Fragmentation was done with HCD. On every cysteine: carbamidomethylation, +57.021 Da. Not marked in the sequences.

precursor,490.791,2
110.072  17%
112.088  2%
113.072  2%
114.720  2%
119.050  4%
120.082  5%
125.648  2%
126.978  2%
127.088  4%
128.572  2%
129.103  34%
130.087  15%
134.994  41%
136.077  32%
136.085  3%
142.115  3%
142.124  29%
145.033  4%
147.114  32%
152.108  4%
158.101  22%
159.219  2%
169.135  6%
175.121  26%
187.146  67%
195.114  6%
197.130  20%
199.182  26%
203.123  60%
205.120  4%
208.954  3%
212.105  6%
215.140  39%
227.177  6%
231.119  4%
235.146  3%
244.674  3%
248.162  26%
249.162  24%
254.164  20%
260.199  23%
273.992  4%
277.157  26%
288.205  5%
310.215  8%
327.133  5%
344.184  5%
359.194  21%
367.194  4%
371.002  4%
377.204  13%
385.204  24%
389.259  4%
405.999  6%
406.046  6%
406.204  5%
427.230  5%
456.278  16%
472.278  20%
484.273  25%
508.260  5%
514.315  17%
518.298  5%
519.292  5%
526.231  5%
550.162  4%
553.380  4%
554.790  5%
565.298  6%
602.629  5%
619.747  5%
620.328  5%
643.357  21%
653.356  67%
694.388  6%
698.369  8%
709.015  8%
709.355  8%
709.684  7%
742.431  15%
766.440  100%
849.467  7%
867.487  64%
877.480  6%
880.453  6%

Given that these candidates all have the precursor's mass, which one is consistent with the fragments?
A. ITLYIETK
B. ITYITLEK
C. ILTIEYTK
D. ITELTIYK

A
Ion matches (b and y): 7 for A, 4 for B, 5 for C and 5 for D.

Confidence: secure
Peak annotations:
129.10: y1-H2O
130.09: y1-NH3
136.08: immonium Y
147.11: y1
187.15: a2
197.13: b2-H2O
215.14: b2
248.16: y2
249.16: internal-LY-CO
277.16: internal-LY
310.22: b3-H2O
344.18: internal-IET
359.19: y3-H2O
377.20: y3
472.28: y4-H2O
653.36: y5
766.44: y6
867.49: y7